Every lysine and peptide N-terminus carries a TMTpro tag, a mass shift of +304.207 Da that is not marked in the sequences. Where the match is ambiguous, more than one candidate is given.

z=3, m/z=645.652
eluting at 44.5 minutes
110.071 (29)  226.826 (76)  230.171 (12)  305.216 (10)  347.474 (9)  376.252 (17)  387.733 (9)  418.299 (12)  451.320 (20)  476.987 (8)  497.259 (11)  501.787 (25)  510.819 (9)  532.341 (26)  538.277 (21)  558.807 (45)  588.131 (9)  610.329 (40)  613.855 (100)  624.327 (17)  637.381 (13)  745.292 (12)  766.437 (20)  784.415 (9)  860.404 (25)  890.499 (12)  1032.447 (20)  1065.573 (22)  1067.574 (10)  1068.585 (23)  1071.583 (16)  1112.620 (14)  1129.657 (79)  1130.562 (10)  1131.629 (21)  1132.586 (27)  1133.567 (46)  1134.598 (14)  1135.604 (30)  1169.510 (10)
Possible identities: {"LNFSHGDYAEHGQR": 0.90}
Modifications: only the fixed ones
Molecular formula: C78[13C]7H124N24[15N]2O26
Backbone bonds with an ion: 6 of 13
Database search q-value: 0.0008
Peak identities: Imm-H (110.071) | b2 (532.341) | y7 (860.404) | b7++ (538.277) | b4 (766.437) | y9 (1032.447) | b1 (418.299) | y4 (497.259) | cleaved tag (305.216) | y10 (1169.510)

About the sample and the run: Cleaved with trypsin. The instrument used was Orbitrap Fusion Lumos.